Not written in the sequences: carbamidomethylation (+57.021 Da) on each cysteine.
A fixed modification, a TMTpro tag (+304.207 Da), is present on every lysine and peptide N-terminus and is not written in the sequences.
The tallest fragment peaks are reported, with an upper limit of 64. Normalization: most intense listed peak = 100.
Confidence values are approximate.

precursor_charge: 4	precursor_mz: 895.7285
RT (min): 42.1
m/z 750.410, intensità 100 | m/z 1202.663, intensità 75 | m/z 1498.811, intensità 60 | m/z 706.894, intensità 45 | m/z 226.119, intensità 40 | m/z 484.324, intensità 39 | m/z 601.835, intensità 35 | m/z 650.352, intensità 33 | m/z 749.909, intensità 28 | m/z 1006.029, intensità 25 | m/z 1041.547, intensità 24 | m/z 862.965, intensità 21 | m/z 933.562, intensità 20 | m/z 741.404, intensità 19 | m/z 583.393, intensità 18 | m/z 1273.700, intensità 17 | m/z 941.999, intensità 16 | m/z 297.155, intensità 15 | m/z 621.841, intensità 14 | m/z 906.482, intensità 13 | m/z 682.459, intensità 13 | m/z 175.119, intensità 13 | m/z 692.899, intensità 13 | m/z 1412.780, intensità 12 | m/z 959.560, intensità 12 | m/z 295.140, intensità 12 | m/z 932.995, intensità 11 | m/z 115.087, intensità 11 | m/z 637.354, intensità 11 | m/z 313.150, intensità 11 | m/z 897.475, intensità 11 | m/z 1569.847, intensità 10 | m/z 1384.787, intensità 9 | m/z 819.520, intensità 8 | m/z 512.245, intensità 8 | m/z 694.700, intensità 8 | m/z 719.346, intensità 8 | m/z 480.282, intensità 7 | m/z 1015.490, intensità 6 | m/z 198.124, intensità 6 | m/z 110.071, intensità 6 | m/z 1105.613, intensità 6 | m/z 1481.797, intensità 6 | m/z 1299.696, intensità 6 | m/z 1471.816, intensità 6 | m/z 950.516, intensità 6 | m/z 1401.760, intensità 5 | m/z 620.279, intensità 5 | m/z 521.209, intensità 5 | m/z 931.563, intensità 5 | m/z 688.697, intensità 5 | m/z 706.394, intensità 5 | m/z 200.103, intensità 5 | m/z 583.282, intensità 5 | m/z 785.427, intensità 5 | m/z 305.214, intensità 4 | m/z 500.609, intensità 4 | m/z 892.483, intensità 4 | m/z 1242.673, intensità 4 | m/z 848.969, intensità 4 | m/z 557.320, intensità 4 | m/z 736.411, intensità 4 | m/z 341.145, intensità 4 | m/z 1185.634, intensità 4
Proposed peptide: RVASGPSPGEGISPQSAQAPQAPGDNHVVPVLR
Estimated confidence: 99%
Runners-up: none close
Modified residues: only the fixed ones; Mass error: -0.8 ppm; Intensity explained: 91%; Residues the ladder does not order: R1-S7, P8-G9, P14-Q15, G24-D25, P30-L32
Peak assignments: 750.410 is b13++; 1202.663 is y11; 1498.811 is y14; 706.894 is b12++; 226.119 is internal PQ; 484.324 is y4; 601.835 is y11++; 650.352 is b11++; 749.909 is y14++; 1006.029 is b18++; 1041.547 is b19++; 862.965 is b15++; 933.562 is y8; 741.404 is b13-H2O++; 583.393 is y5; 1273.700 is y12; 941.999 is b17++; 297.155 is internal QAP; 621.841 is b10++; 906.482 is b16++; 682.459 is y6; 175.119 is y1; 1412.780 is b12; 959.560 is b7; 295.140 is internal SPQ-H2O; 932.995 is b17-H2O++; 637.354 is y12++; 313.150 is internal SPQ; 897.475 is b16-H2O++; 1569.847 is y15; 1384.787 is a12; 819.520 is y7; 512.245 is internal PQSAQ; 480.282 is b7++; 198.124 is internal PQ-CO; 110.071 is imm(H); 1105.613 is y10; 1481.797 is b13-H2O; 1299.696 is b11; 1401.760 is y13; 620.279 is internal PGDNHV; 521.209 is internal PGDNH; 931.563 is a7; 200.103 is internal AQ; 583.282 is internal PQSAQA; 785.427 is y15++; 305.214 is intact tag; 1242.673 is b10; 557.320 is b9++; 341.145 is internal PGEG; 1185.634 is y11-NH3

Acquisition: The sample material stems from Homo sapiens. Proteins were cut into peptides with trypsin. Instrument: Orbitrap Ascend, HCD.